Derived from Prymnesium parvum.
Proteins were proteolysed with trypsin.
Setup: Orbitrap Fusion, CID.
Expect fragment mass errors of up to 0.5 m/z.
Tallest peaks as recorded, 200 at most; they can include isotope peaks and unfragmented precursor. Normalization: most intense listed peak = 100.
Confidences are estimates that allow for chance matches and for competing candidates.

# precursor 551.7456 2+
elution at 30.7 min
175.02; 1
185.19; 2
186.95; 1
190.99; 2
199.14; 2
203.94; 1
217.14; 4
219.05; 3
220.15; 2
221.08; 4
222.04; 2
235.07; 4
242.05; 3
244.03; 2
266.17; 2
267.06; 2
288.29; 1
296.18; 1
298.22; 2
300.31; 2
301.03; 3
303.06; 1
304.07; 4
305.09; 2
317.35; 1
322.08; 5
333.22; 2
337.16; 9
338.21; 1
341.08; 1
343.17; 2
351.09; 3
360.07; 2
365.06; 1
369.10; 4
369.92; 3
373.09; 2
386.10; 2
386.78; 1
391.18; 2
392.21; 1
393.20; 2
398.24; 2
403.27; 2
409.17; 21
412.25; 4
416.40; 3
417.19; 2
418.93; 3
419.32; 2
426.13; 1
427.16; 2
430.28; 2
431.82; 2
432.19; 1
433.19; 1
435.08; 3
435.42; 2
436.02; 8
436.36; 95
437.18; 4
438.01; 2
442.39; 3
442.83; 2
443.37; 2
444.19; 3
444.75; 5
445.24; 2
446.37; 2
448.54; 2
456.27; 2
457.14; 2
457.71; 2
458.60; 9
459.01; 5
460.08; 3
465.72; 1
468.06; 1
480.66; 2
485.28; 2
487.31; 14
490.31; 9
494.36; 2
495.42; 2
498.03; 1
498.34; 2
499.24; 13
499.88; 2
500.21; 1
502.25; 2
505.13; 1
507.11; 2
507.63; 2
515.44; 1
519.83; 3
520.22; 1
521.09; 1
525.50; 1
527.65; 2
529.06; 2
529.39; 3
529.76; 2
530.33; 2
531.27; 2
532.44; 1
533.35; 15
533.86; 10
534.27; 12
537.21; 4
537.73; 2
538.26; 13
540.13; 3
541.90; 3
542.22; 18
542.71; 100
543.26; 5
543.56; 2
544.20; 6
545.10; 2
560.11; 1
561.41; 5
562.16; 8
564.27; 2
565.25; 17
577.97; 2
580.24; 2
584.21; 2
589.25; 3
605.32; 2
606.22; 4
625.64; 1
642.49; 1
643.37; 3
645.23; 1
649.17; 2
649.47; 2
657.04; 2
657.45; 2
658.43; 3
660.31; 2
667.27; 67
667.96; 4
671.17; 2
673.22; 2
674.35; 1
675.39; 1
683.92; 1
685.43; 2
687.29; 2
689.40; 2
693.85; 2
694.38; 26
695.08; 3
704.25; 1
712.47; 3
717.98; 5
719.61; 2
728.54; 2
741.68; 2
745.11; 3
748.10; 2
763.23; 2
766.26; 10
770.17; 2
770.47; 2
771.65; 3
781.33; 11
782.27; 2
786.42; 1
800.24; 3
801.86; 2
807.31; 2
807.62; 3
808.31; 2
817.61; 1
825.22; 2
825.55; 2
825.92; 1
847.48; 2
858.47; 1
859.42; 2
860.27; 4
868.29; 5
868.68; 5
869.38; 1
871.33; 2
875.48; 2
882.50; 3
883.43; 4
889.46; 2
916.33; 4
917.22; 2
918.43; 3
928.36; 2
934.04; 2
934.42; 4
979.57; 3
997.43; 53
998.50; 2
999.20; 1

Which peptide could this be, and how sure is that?
APPAVEESSES
Match probability: 99%

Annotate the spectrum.
542.71: precursor-H2O++; 436.36: b5+; 667.27: y6+; 997.43: b10+; 694.38: b7+; 409.17: y4+; 565.25: b6+; 538.26: y5+; 781.33: b8+; 766.26: y7+; 337.16: b4+; 322.08: y3+; 304.07: y3-H2O+; 235.07: y2+; 934.42: y9+; 437.18: b5+ M+1; 782.27: b8+ M+1; 998.50: b10+ M+1

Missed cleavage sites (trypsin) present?
No site was missed.

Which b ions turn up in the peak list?
b4, b5, b6, b7, b8 and b10.

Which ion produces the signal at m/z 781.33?
You are looking at b8+ at m/z 781.33, which corresponds to the first 8 residues (APPAVEES), charge 1+.

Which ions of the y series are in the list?
y2, y3, y4, y5, y6, y7 and y9.